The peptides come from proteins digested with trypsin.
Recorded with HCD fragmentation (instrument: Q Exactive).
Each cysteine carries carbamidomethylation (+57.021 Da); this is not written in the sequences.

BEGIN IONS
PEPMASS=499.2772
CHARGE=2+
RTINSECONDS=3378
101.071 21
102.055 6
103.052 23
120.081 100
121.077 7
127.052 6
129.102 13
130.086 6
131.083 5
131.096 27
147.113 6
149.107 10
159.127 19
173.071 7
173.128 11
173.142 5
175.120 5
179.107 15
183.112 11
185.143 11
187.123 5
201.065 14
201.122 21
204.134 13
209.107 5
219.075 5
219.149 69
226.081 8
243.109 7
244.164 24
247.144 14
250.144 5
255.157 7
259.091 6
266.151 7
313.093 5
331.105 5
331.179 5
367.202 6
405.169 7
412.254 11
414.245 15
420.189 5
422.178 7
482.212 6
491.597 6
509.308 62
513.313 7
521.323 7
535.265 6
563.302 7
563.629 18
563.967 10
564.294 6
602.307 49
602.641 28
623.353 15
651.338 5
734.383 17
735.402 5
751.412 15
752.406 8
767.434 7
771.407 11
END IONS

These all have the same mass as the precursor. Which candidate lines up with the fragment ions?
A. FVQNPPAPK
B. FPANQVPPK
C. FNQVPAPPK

FVQNPPAPK, labeled A. Tally of matched b and y ions: 8 for A, 2 for B and 5 for C.

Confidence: very strong, 99%
Annotated peaks:
Q immonium	101.071
F immonium	120.081
y1-H2O	129.102
y1-NH3	130.086
y1	147.113
a2	219.149
y2	244.164
b2	247.144
y5++	255.157
int PPA	266.151
y4	412.254
y5	509.308
y6	623.353
y7-NH3	734.383
y7	751.412